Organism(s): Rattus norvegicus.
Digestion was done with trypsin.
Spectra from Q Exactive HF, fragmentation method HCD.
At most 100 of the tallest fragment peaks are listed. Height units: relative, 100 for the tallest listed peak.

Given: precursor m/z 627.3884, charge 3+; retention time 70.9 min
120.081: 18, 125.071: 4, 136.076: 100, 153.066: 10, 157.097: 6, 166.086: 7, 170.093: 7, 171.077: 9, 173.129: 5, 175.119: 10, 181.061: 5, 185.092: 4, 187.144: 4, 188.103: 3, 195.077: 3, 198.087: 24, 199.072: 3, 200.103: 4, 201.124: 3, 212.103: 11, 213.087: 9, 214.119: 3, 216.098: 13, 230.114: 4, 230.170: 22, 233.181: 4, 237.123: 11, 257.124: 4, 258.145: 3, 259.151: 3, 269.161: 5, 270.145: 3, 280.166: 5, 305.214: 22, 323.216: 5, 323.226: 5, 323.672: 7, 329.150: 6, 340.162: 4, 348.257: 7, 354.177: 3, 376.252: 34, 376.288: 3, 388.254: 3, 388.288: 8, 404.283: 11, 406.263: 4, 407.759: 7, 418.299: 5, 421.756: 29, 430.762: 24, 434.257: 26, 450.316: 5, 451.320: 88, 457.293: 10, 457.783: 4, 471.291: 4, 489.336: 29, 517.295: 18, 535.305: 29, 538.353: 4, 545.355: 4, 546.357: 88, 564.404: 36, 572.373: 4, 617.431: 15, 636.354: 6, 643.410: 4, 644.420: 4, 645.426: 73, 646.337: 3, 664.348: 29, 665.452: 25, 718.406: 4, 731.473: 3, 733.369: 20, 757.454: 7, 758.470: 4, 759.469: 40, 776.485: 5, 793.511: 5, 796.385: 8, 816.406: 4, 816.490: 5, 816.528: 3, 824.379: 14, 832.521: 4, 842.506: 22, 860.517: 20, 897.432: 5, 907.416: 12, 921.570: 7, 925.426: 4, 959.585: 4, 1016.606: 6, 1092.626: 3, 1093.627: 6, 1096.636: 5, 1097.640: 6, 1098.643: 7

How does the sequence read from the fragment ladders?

The precursor at m/z 627.3884, charge 3+, has a neutral mass of 1879.143 Da.

y fragments, read from the C-terminus, starting with one water and one proton (19.018):
y1 451.320: +432.302 = K(+304.21)
y2 564.404: +113.084 = L/I
y3 665.452: +101.048 = T
y4 793.511: +128.059 = Q
y ion 921.570: +128.059 = possibly Q, or A + G
MH+ - last y ion: 958.58 = a gap (residues unknown)

b series, reading in from the N-terminus, initial value a proton (1.007):
b1 376.252: +375.245 = A with the terminal +304.21
b2 489.336: +113.084 = L/I
b3 546.357: +57.021 = G
b4 645.426: +99.069 = V
b5 759.469: +114.043 = N
b6 860.517: +101.048 = T
b7 959.585: +99.068 = V
b8 1016.606: +57.021 = G

From b 1016.606, y 793.511 and the neutral mass: 71.04 = A

[TMTpro]-ALGVNTVGAQTLK[TMTpro], calculated mass 1879.139 Da, is the peptide that was matched. The masses do not tell L from I, so that choice is not read from the ladders.

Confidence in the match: 0.99
Peak labels: {"546.36": "b(3)", "451.32": "y(1)", "645.43": "b(4)", "759.47": "b(5)", "564.40": "y(2)", "376.25": "b(1)", "489.34": "b(2)", "665.45": "y(3)", "842.51": "b(6)-H2O", "305.21": "tag ion", "860.52": "b(6)", "617.43": "a(4)", "348.26": "a(1)", "921.57": "y(6)", "1016.61": "b(8)", "776.49": "y(4)-NH3", "793.51": "y(4)", "832.52": "a(6)", "257.12": "internal GAQ", "959.59": "b(7)", "731.47": "a(5)", "258.15": "internal TVG", "388.25": "y(4)-H2O^2"}